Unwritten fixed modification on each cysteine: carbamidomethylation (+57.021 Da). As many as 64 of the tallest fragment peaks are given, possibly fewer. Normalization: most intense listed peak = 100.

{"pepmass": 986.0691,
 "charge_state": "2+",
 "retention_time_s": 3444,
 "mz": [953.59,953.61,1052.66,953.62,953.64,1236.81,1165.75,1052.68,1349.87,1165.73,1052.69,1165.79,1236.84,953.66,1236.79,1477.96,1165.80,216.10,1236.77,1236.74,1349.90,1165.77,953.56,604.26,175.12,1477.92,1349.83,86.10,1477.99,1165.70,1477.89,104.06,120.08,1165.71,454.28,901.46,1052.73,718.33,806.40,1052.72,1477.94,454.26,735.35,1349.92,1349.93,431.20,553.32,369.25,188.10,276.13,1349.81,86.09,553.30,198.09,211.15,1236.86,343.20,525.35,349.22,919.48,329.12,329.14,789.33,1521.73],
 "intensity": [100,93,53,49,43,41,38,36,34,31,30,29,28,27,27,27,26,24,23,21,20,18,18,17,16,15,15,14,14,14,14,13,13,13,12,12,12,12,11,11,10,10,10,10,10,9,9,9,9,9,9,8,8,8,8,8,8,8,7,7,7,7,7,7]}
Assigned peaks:
86.10,imm L/I
104.06,imm M
120.08,imm F
175.12,y1
188.10,a2
216.10,b2
276.13,internal-FGA
343.20,internal-SGVV
369.25,internal-ALAL
604.26,b6-H2O
718.33,b7-NH3
735.35,b7
901.46,b9-H2O
919.48,b9
953.61,y9
1052.68,y10
1165.77,y11
1236.81,y12
1349.90,y13
1477.94,y15
Top hit: NTMFGALALVPLSGVVLLR - good, 90%
Molecular formula: C91H155N23O23S
Calculated monoisotopic mass: 1970.1387 Da
Error: -7.6 ppm
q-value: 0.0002
Observed mass: 1970.124 Da
Residues whose order the peaks leave open: N1-T2, M3-F4, G5-A6, P11-L18

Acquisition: The sample comes from Streptomyces globisporus. Streptomyces isolates from the rhizosphere of wild medicinal plants are screened for novel bioactive compounds, with shotgun proteomics used to support discovery and characterization. Isolates were grown in ISP-4 broth for three days and their intracellular proteins were profiled. Recorded for this sample: material: mycelium; setting: rhizosphere isolate of wild medicinal plants; medium: ISP-4 broth; time: 3 days growth; extract: intracellular proteins, tryptic digest. The digest was prepared with trypsin. Data were collected on TripleTOF 5600.